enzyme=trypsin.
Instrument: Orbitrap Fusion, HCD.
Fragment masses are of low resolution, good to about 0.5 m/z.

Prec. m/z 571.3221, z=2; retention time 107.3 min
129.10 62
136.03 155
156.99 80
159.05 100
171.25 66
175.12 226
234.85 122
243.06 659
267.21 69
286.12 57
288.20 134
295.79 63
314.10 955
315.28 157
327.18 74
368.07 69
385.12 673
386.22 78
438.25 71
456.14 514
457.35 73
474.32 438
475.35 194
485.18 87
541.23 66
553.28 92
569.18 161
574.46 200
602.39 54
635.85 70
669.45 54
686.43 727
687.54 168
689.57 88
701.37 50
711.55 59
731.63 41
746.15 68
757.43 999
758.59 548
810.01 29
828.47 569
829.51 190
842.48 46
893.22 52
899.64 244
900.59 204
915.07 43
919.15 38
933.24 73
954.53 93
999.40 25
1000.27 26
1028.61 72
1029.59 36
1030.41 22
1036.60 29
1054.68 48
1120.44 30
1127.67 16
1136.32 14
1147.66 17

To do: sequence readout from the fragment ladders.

Precursor neutral mass is 1140.630 Da (m/z 571.3221, charge state 2+).

We read the y series from the C-terminus, starting from water plus a proton (19.018):
y1 175.12: +156.10 = R
y2 288.20: +113.08 = L/I
y3 474.32: +186.12 = W
y5 686.43: +212.11 = possibly D + P, or L/I + V (order not shown)
y6 757.43: +71.00 = A
y7 828.47: +71.04 = A
y8 899.64: +71.17 = A
y9 1028.61: +128.97 = E
MH+ minus the last y ion: 113.03 = a gap consistent with L/I

b series, N-terminal residue first, counted from a proton (1.007):
b2 243.06: +242.05 = possibly E + L/I, or K/Q + N (order not shown)
b3 314.10: +71.04 = A
b4 385.12: +71.02 = A
b5 456.14: +71.02 = A
b6 569.18: +113.04 = L/I

From b 569.18, y 474.32 and the neutral mass: 99.14 = V

These singly charged ions give only part of the sequence: <gap 113.03>EAAALVWLR. Read L as L or I.

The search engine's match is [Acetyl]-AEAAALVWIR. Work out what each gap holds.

113.03 = [Acetyl]-A (calculated 113.048)
Calculated mass 1140.629 Da; observed 1140.630 Da.

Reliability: confident
Labelled peaks: y6 = 757.43, b3 = 314.10, y5 = 686.43, b4 = 385.12, b2 = 243.06, y7 = 828.47, y6+i = 758.59, b5 = 456.14, y3 = 474.32, y8 = 899.64, y1 = 175.12, y7+i = 829.51, y5+i = 687.54, b6 = 569.18, y2 = 288.20, imm. W = 159.05, y1-H2O = 156.99, b4+i = 386.22, y9 = 1028.61, b5-H2O = 438.25, b4-NH3 = 368.07, a6 = 541.23, a3 = 286.12, y5-NH3 = 669.45, y9+i = 1029.59